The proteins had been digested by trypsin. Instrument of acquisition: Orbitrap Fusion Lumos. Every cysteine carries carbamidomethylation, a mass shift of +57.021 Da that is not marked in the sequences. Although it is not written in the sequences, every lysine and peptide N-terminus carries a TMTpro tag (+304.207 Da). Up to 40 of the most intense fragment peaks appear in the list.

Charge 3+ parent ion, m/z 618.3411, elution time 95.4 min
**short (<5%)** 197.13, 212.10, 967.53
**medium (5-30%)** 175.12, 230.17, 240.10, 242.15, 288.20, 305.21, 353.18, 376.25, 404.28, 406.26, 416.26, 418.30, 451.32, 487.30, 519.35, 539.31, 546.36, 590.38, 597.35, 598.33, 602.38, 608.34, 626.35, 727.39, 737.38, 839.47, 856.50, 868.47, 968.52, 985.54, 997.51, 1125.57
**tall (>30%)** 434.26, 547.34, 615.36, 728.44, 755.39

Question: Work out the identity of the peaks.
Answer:
* 175.12 = y1
* 242.15 = int QL
* 288.20 = y2
* 305.21 = intact tag
* 376.25 = b1
* 416.26 = y3
* 487.30 = y4
* 539.31 = b2
* 598.33 = y5-NH3
* 608.34 = b3-H2O
* 615.36 = y5
* 626.35 = b3
* 727.39 = a4
* 728.44 = y6
* 737.38 = b4-H2O
* 755.39 = b4
* 839.47 = y7-NH3
* 856.50 = y7
* 868.47 = b5
* 967.53 = y8-H2O
* 968.52 = y8-NH3
* 985.54 = y8
* 997.51 = b6
* 1125.57 = b7

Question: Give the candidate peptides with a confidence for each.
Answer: AYSEIEQLQAQIR [0.99]

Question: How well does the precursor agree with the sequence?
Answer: The error is 0.0 ppm, given a calculated m/z of 618.3411.

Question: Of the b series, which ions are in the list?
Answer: b1, b2, b3, b4, b5, b6 and b7.